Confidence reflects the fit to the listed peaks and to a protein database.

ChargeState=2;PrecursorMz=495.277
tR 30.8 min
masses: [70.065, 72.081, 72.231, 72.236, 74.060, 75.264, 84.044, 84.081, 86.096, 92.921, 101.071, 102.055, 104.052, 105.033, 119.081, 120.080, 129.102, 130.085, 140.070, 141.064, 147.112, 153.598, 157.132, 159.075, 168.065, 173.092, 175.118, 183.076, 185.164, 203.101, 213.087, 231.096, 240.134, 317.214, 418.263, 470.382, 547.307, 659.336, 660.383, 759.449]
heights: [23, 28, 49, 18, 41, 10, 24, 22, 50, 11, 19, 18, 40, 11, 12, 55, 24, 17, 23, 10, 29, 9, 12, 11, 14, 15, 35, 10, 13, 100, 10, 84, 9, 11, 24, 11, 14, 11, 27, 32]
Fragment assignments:
y1+ +K: 147.112
y3+ +GI: 317.214
y4+ +T: 418.263
y5+ +E: 547.307
y6+ +L: 660.383
y7+ +V: 759.449
b2+ +TE: 231.096
y1-H2O+: 129.102
y1-NH3+: 130.085
b2-H2O+: 213.087
a1+: 74.060
a2+: 203.101
internal-TG-H2O: 141.064
internal-TG: 159.075
immonium V: 72.081
immonium E-H2O: 84.044
immonium K-NH3: 84.081
immonium L/I: 86.096
immonium E: 102.055
Proposed sequence: TEVLETGIK 99%
Modifications: none | Formula: C43H76N10O16 | Theoretical neutral mass: 988.5441 Da | Matched intensity: 58% | Protein: ATP synthase subunit beta (atpD, A0A0K2G7Z8) | Position in protein: 132-140 | Precursor neutral mass: 988.539 Da

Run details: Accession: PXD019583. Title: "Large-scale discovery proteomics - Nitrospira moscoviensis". The specimen is from Nitrospira moscoviensis. The sample: run type: fraction series; strain: M-1; genome: NZ_CP011801.1; material: cells; medium: NOB mineral salts medium with nitrite; setting: membrane bioreactor, steady state; extract: soluble protein fraction, high pH reversed-phase fractionated; fraction: high pH fraction 1. Proteins were subjected to digestion with trypsin. Instrument for these spectra: Q Exactive.